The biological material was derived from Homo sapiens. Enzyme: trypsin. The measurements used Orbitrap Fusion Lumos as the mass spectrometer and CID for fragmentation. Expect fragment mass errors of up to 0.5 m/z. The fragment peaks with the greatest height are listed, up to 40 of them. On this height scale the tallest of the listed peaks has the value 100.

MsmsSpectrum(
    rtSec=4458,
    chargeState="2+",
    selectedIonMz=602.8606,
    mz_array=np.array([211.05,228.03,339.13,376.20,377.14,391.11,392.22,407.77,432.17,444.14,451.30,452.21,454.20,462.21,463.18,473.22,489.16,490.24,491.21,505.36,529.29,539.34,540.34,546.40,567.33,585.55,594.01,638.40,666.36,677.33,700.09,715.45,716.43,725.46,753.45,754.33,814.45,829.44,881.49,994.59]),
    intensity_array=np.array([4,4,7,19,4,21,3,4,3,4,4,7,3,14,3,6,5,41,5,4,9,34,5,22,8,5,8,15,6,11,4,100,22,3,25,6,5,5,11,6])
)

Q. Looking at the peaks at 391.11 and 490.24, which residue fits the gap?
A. With a residue mass of 99.07, valine (V) matches the gap of 99.13.

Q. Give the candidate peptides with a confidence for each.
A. LNYVPLEK(tmt)
ID confidence: very high, 99%

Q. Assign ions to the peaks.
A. {"y_1 +K(tmt)": 376.20, "y_2 +E": 505.36, "y_4 +PL": 715.45, "y_5 +V": 814.45, "y_5++": 407.77, "y_6++ +Y": 489.16, "y_7++ +N": 546.40, "b_2 +LN": 228.03, "b_3 +Y": 391.11, "b_4 +V": 490.24, "b_7 +PLE": 829.44, "b_2-NH3": 211.05, "b_4-NH3": 473.22, "a_4": 462.21, "y_1 M+1": 377.14, "b_3 M+1": 392.22, "b_4 M+1": 491.21, "y_4 M+1": 716.43}

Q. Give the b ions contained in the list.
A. b2, b3, b4 and b7.

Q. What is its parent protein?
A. Probable ATP-dependent RNA helicase DDX46 (DDX46, Q7L014), residues 908 to 915.

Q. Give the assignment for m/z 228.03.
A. m/z 228.03 is assigned as b_2, that is, the first 2 residues (LN), charge 1+.

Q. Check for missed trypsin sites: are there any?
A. None.